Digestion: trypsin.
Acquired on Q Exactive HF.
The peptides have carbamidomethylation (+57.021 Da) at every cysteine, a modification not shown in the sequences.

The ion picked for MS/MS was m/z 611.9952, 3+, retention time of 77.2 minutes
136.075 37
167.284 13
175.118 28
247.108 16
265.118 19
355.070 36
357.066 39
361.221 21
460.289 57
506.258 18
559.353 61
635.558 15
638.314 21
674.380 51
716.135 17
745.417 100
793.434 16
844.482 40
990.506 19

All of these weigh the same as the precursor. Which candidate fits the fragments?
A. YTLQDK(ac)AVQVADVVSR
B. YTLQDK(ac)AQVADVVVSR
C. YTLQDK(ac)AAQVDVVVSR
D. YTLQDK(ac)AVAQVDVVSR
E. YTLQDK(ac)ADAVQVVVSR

Which one? B, YTLQDK(ac)AQVADVVVSR. Number of matched b and y ions: 6 for A, 10 for B, 8 for C, 6 for D and 7 for E.

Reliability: very strong
Annotated peaks:
| m/z | ion |
|---|---|
| 745.417 | y7 |
| 559.353 | y5 |
| 460.289 | y4 |
| 674.380 | y6 |
| 844.482 | y8 |
| 136.075 | Y immonium |
| 175.118 | y1 |
| 638.314 | b11^2 |
| 361.221 | y3 |
| 265.118 | b2 |
| 506.258 | b4 |
| 247.108 | b2-H2O |